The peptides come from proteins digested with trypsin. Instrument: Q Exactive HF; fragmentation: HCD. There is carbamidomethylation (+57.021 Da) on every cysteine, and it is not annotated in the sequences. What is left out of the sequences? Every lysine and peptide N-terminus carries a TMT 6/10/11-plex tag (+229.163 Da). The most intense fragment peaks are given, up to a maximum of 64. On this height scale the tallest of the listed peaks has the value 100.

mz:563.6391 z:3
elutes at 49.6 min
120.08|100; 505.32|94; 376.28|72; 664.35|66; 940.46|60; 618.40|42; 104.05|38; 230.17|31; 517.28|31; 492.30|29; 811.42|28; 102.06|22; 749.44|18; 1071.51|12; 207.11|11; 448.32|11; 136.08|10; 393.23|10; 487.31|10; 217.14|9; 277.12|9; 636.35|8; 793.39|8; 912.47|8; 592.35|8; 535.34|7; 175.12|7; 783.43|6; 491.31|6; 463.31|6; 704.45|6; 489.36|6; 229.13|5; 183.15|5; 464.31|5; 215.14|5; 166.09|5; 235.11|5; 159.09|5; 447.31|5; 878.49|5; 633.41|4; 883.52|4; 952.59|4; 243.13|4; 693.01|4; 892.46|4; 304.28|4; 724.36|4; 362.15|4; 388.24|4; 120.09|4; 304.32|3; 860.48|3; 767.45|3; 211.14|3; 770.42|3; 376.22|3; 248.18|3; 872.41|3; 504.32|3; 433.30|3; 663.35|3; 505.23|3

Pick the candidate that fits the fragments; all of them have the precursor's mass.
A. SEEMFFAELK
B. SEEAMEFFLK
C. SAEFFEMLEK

Answer: C
For the b and y ions, the match counts are 4 for A, 2 for B and 11 for C.

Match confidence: secure, 99%
What each peak is: immonium E = 102.06; immonium M = 104.05; immonium F = 120.08; internal LE-CO = 215.14; whole tag = 230.17; internal LE = 243.13; internal EF = 277.12; y1 = 376.28; b2 = 388.24; y2-H2O = 487.31; y2 = 505.32; b3 = 517.28; y3 = 618.40; a4 = 636.35; b4 = 664.35; y4 = 749.44; a5 = 783.43; b5 = 811.42; y5-H2O = 860.48; y5 = 878.49; a6 = 912.47; b6 = 940.46; b7 = 1071.51